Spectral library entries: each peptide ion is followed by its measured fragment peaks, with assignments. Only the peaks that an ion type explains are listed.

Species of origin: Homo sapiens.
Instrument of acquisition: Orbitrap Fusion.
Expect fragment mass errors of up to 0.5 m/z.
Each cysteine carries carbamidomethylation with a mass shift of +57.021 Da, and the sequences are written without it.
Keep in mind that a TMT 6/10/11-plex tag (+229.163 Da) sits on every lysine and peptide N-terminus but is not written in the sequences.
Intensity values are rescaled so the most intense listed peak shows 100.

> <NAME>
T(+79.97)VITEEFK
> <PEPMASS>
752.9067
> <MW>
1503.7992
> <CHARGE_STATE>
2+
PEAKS
• 376.23 → 18 <y1>
• 411.10 → 21 <b1>
• 412.20 → 44 <b2-H3PO4>
• 523.27 → 43 <y2>
• 525.25 → 15 <b3-H3PO4>
• 623.29 → 20 <b3>
• 626.34 → 10 <b4-H3PO4>
• 634.31 → 9 <y3-H2O>
• 652.33 → 32 <y3>
• 724.28 → 8 <b4>
• 743.87 → 100 <prec-H2O²⁺>
• 755.41 → 7 <b5-H3PO4>
• 781.36 → 22 <y4>
• 853.38 → 6 <b5>
• 882.44 → 62 <y5>
• 884.43 → 15 <b6-H3PO4>
• 982.38 → 14 <b6>
• 995.46 → 59 <y6>
• 1031.46 → 6 <b7-H3PO4>
• 1094.53 → 71 <y7>
• 1095.45 → 7 <y7 isotope>
Posterior probability: 0.99